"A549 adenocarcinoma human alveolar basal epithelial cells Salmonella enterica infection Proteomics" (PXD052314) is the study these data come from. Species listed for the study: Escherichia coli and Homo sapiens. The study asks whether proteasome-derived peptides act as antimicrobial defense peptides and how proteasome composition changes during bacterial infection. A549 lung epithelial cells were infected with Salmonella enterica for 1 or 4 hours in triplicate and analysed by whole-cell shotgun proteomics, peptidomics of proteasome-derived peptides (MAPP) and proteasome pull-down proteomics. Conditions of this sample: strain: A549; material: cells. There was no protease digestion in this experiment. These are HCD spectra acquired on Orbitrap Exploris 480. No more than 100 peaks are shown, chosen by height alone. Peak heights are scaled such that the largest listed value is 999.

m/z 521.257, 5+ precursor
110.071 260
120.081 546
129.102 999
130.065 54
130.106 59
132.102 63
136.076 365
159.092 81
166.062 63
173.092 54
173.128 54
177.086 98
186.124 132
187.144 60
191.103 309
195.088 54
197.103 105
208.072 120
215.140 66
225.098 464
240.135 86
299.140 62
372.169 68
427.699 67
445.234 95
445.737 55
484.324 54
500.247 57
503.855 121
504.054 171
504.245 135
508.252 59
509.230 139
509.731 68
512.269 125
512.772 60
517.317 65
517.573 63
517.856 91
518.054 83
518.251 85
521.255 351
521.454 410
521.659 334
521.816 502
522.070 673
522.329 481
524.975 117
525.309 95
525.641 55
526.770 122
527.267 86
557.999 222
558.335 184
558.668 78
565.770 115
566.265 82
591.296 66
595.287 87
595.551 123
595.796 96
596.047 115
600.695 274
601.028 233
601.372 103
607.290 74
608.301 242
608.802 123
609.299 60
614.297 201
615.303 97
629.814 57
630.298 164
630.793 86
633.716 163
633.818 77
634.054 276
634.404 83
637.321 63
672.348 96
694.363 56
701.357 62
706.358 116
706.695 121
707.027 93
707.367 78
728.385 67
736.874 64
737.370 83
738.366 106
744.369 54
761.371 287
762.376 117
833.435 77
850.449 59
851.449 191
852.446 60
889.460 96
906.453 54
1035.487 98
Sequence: SHFNPRDYLEKYYKFGSRHSA
ID confidence: firm
Close rivals: none close
Explained intensity: 45%
Backbone bonds with an ion: 14 of 20
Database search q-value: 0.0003
Species: Homo sapiens
Precursor neutral mass: 2601.249 Da
Order not shown by the fragments: P5-D7, G16-H19, S20-A21
Assigned peaks:
110.071,immonium H
120.081,immonium F
136.076,immonium Y
177.086,y2+
197.103,a2+
225.098,b2+
299.140,y6-NH3++
372.169,b3+
427.699,b7++
445.234,y8++
445.737,y8++ isotope
503.855,y20^5
504.054,y20^5 isotope
509.230,b8++
509.731,b8++ isotope
517.856,p-NH3^5
518.054,p-NH3^5 isotope
518.251,y9-NH3++
521.255,p^5
521.454,p^5 isotope
521.659,p^5 2nd isotope
526.770,y9++
527.267,y9++ isotope
565.770,b9++
608.301,y10++
608.802,y10++ isotope
609.299,y10++ 2nd isotope
614.297,y6+
615.303,y6+ isotope
630.298,b10++
672.348,y11++
706.358,y17+++
706.695,y17+++ isotope
707.027,y17+++ 2nd isotope
707.367,y17+++ 3rd isotope
736.874,y12++
737.370,y12++ isotope
744.369,y18+++
761.371,y7+
762.376,y7+ isotope
889.460,y8+
1035.487,y9-NH3+